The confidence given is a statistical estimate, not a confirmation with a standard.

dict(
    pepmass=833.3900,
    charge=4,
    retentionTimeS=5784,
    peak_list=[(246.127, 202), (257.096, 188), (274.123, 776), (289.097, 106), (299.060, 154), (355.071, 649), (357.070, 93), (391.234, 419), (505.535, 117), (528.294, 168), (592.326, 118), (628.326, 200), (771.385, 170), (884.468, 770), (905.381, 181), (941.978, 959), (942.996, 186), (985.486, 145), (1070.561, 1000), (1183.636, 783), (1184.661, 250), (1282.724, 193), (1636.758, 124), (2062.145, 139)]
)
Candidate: IC[Carbamidomethyl]QDMKEPEDNSPNTC[Carbamidomethyl]QVISVIQDHPFK with an M+1 precursor
Estimated probability: 0.90
Neutral mass: 3329.531 Da (M+1 peak) | Order not fixed by the main ion series: I1-C2, Q3-E7, P8-N11, P13-Q17, S20-V21, Q23-D24, P26-K28
Interpreted peaks: 1070.561 = y9, 941.978 = y16^2+, 1183.636 = y10, 274.123 = b2, 884.468 = y7, 391.234 = y3, 246.127 = a2, 628.326 = y16^3+, 1282.724 = y11, 905.381 = b7, 771.385 = y6, 528.294 = y4, 985.486 = y17^2+, 592.326 = y10^2+, 289.097 = C[Carbamidomethyl]Q internal

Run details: Species sampled: Homo sapiens. Sample details: material: cord blood-derived erythroid cells; fraction: SCX fraction 3; method: Q Exactive, label-free. The digesting enzyme was trypsin. Fragment ions were generated by HCD.